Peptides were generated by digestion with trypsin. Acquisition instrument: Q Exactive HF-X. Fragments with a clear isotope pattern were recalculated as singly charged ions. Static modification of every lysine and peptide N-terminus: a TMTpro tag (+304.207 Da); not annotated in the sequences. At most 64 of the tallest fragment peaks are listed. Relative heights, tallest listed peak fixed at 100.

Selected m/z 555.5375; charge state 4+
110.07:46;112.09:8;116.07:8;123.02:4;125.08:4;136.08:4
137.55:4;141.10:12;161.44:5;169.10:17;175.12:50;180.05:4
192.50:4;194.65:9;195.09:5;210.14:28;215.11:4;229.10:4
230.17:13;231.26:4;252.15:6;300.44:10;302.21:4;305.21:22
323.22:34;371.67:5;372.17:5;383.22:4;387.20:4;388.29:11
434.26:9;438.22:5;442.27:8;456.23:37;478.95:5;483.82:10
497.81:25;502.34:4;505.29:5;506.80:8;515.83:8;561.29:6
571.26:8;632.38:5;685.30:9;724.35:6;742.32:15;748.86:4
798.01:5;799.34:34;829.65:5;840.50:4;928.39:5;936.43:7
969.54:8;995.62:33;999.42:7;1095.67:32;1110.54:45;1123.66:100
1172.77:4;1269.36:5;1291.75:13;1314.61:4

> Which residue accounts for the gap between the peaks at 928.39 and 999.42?
The gap equals 71.03 and corresponds to alanine (A), which has a residue mass of 71.04.

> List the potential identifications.
1. EAGKEPAEGGGGDGSHR 99%

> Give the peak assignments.
y1 = 175.12 | y4 = 456.23 | y5 = 571.26 | y7 = 685.30 | y8 = 742.32 | y8++ = 371.67 | y9 = 799.34 | y10 = 928.39 | y11 = 999.42 | b1 = 434.26 | b2 = 505.29 | b4++ = 497.81 | b5 = 1123.66 | b7 = 1291.75 | y4-H2O = 438.22 | a5 = 1095.67 | internal-PA-CO = 141.10 | internal-PA = 169.10 | internal-GGGG = 229.10 | imm(H) = 110.07 | imm(R-NH3) = 112.09 | cleaved tag = 305.21

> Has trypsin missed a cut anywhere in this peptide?
The peptide has 1, after K4.

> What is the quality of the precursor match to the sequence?
Using the theoretical m/z of 555.5379, one obtains an error of -0.7 ppm.